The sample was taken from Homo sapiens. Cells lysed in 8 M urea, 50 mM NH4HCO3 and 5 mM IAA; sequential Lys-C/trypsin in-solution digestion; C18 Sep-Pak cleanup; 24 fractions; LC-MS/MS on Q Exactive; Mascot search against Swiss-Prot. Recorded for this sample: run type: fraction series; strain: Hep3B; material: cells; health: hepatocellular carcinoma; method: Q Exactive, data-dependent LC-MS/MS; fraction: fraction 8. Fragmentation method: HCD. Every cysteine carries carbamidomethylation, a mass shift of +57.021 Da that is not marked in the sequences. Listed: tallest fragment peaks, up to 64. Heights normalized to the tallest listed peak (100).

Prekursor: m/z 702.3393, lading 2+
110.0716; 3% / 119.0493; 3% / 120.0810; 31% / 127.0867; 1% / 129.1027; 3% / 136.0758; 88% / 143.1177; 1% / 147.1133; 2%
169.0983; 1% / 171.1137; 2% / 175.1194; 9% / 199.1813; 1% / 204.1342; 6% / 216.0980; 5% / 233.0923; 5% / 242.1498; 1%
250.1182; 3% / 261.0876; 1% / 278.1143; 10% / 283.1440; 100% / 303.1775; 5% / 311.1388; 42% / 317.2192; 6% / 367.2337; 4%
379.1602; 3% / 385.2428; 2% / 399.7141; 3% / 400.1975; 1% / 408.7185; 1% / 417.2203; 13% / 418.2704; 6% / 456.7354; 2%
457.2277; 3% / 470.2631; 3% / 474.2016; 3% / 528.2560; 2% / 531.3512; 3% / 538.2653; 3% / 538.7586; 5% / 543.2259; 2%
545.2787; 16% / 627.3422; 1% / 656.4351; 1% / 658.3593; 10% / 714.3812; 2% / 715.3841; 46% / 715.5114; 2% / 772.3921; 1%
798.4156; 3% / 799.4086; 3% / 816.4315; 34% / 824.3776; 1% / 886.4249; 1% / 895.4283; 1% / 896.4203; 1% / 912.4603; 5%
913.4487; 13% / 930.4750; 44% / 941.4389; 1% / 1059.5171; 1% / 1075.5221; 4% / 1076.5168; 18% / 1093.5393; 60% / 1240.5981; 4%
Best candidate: YFYNTGLQNQR
How sure: very high, 99%
Mods: none
Molecular formula: C63H90N18O19
Calculated mass: 1402.6630 Da
Cleavages seen: 10 of 10
Order not fixed by the main ion series: none
Fragment annotation: Imm-F = 120.0810; Imm-Y = 136.0758; int. GL-CO = 143.1177; int. GL = 171.1137; y1+ = 175.1194; int. NT = 216.0980; int. LQ = 242.1498; int. YN-CO = 250.1182; int. YN = 278.1143; a2+ = 283.1440; y2+ = 303.1775; b2+ = 311.1388; int. YNT = 379.1602; y7-H2O++ = 399.7141; y3-NH3+ = 400.1975; y7++ = 408.7185; y3+ = 417.2203; y8-H2O++ = 456.7354; y8-NH3++ = 457.2277; b3+ = 474.2016; y4-NH3+ = 528.2560; y9-H2O++ = 538.2653; y9-NH3++ = 538.7586; y4+ = 545.2787; y5+ = 658.3593; y6+ = 715.3841; y7-H2O+ = 798.4156; y7-NH3+ = 799.4086; y7+ = 816.4315; y8-H2O+ = 912.4603; y8-NH3+ = 913.4487; y8+ = 930.4750; y9-H2O+ = 1075.5221; y9-NH3+ = 1076.5168; y9+ = 1093.5393; y10+ = 1240.5981